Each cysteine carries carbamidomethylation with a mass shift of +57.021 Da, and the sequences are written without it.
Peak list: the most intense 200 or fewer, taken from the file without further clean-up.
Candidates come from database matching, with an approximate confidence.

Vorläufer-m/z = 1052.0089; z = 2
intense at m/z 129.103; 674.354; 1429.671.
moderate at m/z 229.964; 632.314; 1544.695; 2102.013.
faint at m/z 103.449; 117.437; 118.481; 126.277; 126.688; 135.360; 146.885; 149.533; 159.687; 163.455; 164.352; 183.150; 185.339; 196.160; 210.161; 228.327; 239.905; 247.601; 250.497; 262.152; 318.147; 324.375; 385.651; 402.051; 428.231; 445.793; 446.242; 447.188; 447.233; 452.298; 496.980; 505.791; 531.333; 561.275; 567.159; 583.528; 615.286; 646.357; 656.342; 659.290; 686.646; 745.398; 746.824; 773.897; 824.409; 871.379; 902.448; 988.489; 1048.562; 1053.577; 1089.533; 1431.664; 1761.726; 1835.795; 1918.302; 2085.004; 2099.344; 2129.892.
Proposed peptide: KVW(diox)LDPNETNEIANANSR
Chance of being right: 90%
PTMs: dioxidation on W3; Calculated monoisotopic mass: 2102.0029 Da; Backbone bonds with an ion: 10 of 17; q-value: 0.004; Organism: Mus musculus; Precursor neutral mass: 2102.003 Da
Peak assignments:
262.15  y2
447.23  y4
561.28  y5
632.31  y6
745.40  y7
988.49  y9
1089.53  y10
1429.67  y13
1544.70  y14
446.24  b3
674.35  b5
210.16  b2-18
428.23  b3-18
656.34  b5-18
646.36  a5
318.15  internal VW(diox)
447.19  internal W(diox)LD

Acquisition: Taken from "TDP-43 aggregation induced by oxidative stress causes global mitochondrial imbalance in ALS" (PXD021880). Source species: Mus musculus. The peptides come from proteins digested with trypsin. Note that the instrument was Q Exactive HF. These are deconvoluted peaks, so an ion of higher charge, the precursor included, can appear at its 1+ m/z.